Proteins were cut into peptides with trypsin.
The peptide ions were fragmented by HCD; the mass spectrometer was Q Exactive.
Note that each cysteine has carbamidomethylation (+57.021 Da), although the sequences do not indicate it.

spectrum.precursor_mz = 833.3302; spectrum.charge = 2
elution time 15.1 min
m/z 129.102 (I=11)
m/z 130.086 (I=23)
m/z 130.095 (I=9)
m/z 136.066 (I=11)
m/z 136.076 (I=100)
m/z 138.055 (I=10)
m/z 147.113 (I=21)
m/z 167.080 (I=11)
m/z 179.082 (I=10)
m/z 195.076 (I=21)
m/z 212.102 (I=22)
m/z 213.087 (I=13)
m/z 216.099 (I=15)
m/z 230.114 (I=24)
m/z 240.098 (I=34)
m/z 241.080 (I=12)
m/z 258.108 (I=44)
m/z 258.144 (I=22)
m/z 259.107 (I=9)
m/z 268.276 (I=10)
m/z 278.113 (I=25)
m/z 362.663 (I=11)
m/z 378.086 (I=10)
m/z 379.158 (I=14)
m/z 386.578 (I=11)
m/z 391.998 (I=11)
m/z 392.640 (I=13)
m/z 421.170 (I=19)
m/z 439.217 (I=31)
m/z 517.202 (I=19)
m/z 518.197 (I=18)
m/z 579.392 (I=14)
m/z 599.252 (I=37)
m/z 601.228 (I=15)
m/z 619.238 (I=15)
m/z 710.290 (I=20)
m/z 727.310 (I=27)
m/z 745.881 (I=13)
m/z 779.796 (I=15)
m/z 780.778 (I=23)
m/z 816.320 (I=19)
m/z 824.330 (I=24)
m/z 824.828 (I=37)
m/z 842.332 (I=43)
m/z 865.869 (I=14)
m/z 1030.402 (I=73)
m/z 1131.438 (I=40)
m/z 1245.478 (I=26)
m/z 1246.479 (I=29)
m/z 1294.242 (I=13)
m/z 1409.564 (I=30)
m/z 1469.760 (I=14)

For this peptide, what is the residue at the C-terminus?
Lysine (K).

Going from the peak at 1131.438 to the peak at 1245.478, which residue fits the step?
That is a gap of 114.040, so it matches asparagine (N) (residue mass 114.043).

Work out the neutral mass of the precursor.
Take the m/z, subtract 1.00728, multiply what remains by 2, and you get 1664.646 Da.

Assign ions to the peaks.
136.08 is Y immonium; 1030.40 is y8; 258.11 is b2; 842.33 is y6; 1131.44 is y9; 824.83 is precursor-17^2; 599.25 is y4; 240.10 is b2-18; 439.22 is y3; 1246.48 is y10 iso1; 727.31 is y5; 1245.48 is y10; 278.11 is int YN; 230.11 is a2; 824.33 is b7; 130.09 is y1-17; 258.14 is y2-18; 147.11 is y1; 710.29 is y5-17; 517.20 is b4-18; 421.17 is b3; 518.20 is b4-17; 619.24 is b5-17; 216.10 is int NT; 379.16 is int YNT; 241.08 is b2-17; 129.10 is y1-18

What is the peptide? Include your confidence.
QEYNTGMDQCYEK (confidence 99%)

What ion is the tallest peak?
The signal at m/z 136.076 is annotated Y immonium: the immonium ion of tyrosine.

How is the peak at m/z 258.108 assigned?
The peak at m/z 258.108 belongs to b2, i.e. the first 2 residues (QE), charge 1+.

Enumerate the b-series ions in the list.
b2, b3 and b7.